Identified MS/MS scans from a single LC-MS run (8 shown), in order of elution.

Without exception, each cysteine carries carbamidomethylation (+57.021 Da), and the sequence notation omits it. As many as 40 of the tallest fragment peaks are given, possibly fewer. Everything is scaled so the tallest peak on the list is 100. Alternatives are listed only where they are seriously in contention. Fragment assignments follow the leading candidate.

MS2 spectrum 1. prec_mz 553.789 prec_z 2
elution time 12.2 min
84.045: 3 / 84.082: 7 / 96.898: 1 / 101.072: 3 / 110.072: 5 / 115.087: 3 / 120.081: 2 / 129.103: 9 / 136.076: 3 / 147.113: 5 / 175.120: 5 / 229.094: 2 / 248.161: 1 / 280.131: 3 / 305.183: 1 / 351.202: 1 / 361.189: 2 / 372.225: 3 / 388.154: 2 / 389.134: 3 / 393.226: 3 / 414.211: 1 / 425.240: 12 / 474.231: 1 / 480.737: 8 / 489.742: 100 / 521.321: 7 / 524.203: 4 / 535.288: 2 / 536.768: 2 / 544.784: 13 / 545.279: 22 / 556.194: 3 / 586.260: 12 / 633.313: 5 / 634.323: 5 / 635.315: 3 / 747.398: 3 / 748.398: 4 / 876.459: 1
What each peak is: 84.082 imm K-NH3; 115.087 a2; 120.081 imm F; 129.103 y1-H2O; 147.113 y1; 414.211 b4; 425.240 y7^2+; 480.737 b9^2+; 521.321 y4; 544.784 p-H2O^2+; 545.279 p-NH3^2+; 586.260 b6
Top hit: AADRGDAFRK
Conf.: high, 90%
Backbone bonds with an ion: 4 of 9
Neutral mass: 1105.563 Da

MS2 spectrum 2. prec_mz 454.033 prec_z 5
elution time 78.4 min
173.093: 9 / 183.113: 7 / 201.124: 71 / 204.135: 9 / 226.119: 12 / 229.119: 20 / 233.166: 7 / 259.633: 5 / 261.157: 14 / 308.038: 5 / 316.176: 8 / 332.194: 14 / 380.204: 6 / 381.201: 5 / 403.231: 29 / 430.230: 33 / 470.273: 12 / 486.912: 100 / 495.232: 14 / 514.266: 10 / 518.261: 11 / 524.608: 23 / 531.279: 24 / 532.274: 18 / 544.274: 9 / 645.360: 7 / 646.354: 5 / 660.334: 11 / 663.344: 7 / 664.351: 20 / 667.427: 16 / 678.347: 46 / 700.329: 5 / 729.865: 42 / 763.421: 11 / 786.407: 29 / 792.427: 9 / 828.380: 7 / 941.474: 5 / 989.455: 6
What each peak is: 201.124 int. DL-CO; 229.119 int. DL; 259.633 b4^2+; 261.157 y2; 316.176 b5^2+; 332.194 y3; 380.204 b6^2+; 381.201 b3; 403.231 y4; 470.273 int. DVRV; 486.912 b12^3+; 495.232 b8^2+; 514.266 y5-H2O; 518.261 b4; 524.608 b13^3+; 532.274 y5; 663.344 b11-H2O^2+; 729.865 b12^2+; 786.407 b13^2+; 989.455 b8
Top hit: SRHHLQDDVRVDLYEAANK
Conf.: very high, 99%
Backbone bonds with an ion: 11 of 18
Neutral mass: 2265.129 Da

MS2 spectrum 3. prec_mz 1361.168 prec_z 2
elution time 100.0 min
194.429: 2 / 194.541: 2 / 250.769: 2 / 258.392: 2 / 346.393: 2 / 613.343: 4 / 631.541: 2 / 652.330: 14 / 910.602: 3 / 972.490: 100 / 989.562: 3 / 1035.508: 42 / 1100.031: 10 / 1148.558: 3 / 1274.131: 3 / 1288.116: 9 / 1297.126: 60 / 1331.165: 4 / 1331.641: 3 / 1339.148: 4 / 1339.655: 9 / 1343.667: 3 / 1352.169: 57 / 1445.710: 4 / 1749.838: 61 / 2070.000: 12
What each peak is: 613.343 b6; 652.330 y5; 972.490 b9; 1035.508 b19^2+; 1100.031 b20^2+; 1148.558 y10; 1288.116 b23^2+; 1352.169 p-H2O^2+; 1445.710 b13; 1749.838 y15; 2070.000 b19
Top hit: SRVVGNPFDSRTEQGPQVDETQFK
Conf.: high, 90%
Backbone bonds with an ion: 7 of 23
Neutral mass: 2720.321 Da

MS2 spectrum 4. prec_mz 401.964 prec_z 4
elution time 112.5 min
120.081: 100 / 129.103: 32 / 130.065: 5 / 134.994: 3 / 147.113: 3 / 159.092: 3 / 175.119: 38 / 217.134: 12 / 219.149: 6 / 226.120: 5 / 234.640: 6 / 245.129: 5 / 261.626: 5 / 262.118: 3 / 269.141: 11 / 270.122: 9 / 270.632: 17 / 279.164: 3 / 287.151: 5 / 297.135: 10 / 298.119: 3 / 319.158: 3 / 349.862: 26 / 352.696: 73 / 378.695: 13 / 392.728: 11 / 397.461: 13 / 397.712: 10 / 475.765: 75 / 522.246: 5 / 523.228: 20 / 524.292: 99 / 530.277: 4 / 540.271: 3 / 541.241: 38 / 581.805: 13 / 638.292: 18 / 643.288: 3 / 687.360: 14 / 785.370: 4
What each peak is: 120.081 imm F; 159.092 imm W; 175.119 y1; 217.134 int. PF-CO; 245.129 int. PF; 270.632 b4-H2O^2+; 279.164 y4^2+; 287.151 a2; 297.135 b2-H2O; 298.119 b2-NH3; 319.158 b5-H2O^2+; 349.862 y8^3+; 352.696 y5^2+; 397.461 p-H2O^4+; 397.712 p-NH3^4+; 475.765 y7^2+; 524.292 y8^2+; 530.277 int. FRPE; 541.241 b4-NH3; 581.805 y9^2+; 638.292 b5-NH3; 687.360 y5-NH3; 785.370 b6-NH3
Top hit: QWKDPFVFRPER
Conf.: very high, 99%
Backbone bonds with an ion: 6 of 11
Neutral mass: 1603.827 Da

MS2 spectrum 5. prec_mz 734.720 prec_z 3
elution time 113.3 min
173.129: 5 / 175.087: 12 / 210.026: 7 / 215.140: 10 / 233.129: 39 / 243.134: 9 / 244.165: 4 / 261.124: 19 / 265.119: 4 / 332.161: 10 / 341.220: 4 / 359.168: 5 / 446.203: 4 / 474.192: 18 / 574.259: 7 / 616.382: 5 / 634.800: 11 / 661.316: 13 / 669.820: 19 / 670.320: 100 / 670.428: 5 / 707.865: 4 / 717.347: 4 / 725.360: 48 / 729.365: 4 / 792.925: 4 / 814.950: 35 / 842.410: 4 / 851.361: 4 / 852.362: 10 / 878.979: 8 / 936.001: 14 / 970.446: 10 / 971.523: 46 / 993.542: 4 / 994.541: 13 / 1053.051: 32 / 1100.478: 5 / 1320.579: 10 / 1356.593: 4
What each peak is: 233.129 a2; 261.124 b2; 332.161 b3; 446.203 b4; 574.259 b5; 792.925 b14^2+; 814.950 y14^2+; 878.979 y15^2+; 936.001 y16^2+; 971.523 y17^2+; 1053.051 y18^2+
Top hit: PYANQPTVRITELTEENVK
Conf.: high, 90%
Backbone bonds with an ion: 6 of 18
Neutral mass: 2201.138 Da

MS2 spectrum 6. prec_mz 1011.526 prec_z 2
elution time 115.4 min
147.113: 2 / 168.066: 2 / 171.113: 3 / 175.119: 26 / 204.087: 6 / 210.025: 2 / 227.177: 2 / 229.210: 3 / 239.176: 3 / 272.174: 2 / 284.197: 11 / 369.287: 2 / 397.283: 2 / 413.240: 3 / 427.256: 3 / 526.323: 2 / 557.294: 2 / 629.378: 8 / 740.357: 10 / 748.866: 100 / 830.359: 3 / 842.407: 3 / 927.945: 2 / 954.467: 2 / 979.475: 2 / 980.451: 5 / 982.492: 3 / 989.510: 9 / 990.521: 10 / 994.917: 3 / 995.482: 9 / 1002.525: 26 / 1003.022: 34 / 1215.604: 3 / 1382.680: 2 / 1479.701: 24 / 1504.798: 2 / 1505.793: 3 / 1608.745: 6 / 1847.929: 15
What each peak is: 171.113 b2; 175.119 y1; 227.177 int. II; 284.197 b3; 369.287 a4; 397.283 b4; 427.256 int. AIIE; 526.323 b5; 740.357 y13-NH3^2+; 748.866 y13^2+; 1002.525 p-H2O^2+; 1003.022 p-H2O^2+ M+1; 1479.701 y13-NH3; 1608.745 y14-NH3; 1847.929 b17
Top hit: VAIIEPGGFRTNVSNYER
Conf.: high, 90%
Backbone bonds with an ion: 5 of 17
Neutral mass: 2021.037 Da

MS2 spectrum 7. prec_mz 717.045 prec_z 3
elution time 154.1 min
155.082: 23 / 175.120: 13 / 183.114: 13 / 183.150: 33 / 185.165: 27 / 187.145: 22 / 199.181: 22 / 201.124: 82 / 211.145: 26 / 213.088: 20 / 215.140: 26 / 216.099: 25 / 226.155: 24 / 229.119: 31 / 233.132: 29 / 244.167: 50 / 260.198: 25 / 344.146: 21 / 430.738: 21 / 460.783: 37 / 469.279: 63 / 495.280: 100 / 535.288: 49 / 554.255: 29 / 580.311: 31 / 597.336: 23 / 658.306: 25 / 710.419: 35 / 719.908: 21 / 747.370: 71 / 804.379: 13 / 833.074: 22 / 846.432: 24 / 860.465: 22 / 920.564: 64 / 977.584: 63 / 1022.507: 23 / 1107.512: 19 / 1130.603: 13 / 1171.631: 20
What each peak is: 155.082 int. GP; 183.150 int. PL-CO; 201.124 a2; 211.145 int. PL; 216.099 int. SQ; 226.155 y2-H2O; 229.119 b2; 244.167 y2; 344.146 b3; 460.783 y8^2+; 469.279 y4; 580.311 y5-NH3; 597.336 y5; 658.306 b6; 710.419 y6; 920.564 y8; 977.584 y9
Top hit: DLDSQVSQEGLGPLLQPQPK
Conf.: high, 90%
Backbone bonds with an ion: 9 of 19
Neutral mass: 2148.113 Da

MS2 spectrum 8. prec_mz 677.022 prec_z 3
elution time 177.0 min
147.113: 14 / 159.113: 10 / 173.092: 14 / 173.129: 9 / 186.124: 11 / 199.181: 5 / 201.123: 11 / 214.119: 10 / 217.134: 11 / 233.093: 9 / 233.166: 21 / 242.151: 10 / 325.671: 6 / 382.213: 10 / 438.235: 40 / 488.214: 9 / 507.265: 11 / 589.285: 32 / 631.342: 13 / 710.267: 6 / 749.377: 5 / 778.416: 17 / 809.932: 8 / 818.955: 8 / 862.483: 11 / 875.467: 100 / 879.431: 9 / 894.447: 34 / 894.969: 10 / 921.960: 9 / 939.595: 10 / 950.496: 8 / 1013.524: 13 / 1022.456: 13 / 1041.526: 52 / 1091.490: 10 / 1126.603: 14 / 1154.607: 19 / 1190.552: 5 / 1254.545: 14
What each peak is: 147.113 y1; 242.151 int. QL; 438.235 y7^2+; 488.214 int. PFQD; 631.342 y5; 778.416 y6; 875.467 y7; 894.447 b7; 1013.524 a8; 1041.526 b8; 1126.603 a9; 1154.607 b9
Top hit: FQARDIYFLPFQDQLK
Conf.: high, 90%
Backbone bonds with an ion: 6 of 15
Neutral mass: 2028.044 Da

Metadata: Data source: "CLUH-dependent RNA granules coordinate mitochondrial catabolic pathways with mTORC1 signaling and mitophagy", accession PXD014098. Sample source (organism): Mus musculus. Sample details: material: primary hepatocytes; genotype: liver-specific Cluh knockout. The peptides result from digestion with trypsin. Fragmentation by HCD; spectra measured on Q Exactive.